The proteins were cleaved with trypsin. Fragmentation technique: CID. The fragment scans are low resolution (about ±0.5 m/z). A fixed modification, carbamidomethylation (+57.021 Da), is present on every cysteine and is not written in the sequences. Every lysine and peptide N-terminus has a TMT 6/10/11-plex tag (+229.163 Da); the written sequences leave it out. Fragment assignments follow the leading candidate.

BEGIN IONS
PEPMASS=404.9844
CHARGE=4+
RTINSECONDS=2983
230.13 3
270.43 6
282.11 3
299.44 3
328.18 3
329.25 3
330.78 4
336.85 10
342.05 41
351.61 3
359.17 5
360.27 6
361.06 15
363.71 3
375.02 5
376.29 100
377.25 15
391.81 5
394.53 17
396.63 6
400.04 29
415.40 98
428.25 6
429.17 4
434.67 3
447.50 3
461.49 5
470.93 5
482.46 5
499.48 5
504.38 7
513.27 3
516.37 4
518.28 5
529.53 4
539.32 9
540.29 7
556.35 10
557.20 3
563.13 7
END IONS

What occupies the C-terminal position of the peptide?
Residue: lysine (K).

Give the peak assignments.
y1	376.29
y2	539.32

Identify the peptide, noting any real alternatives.
THERDPIYK (near certain)

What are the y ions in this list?
y1 and y2.

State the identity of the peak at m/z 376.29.
That's y1 at m/z 376.29, in other words the last residue (K), charge 1+.